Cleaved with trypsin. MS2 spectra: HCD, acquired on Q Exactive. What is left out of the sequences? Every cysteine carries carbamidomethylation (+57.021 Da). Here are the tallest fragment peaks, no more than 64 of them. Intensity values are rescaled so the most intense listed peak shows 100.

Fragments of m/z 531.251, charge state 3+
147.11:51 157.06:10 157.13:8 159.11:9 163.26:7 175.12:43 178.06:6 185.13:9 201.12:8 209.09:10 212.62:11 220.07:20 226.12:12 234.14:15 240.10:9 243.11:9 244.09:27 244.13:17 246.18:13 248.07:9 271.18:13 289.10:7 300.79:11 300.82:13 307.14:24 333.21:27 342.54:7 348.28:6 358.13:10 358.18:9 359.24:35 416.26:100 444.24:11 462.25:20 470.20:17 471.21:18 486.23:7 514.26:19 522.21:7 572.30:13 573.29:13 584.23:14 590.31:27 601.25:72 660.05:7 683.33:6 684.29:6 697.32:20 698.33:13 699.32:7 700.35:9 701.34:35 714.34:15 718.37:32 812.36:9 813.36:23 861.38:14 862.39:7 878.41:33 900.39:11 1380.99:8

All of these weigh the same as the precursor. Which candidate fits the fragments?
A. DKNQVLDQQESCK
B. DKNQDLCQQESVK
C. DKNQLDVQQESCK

B

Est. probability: 99%
Interpreted peaks:
147.11: y1
226.12: b2-H2O
243.11: int NQ
244.09: int QD
244.13: b2
246.18: y2
289.10: int CQ
333.21: y3
358.18: b3
444.24: y4-H2O
462.25: y4
486.23: b4
572.30: y5-H2O
573.29: y5-NH3
584.23: b5-NH3
590.31: y5
601.25: b5
697.32: b6-NH3
701.34: y6-NH3
714.34: b6
718.37: y6
861.38: y7-NH3
878.41: y7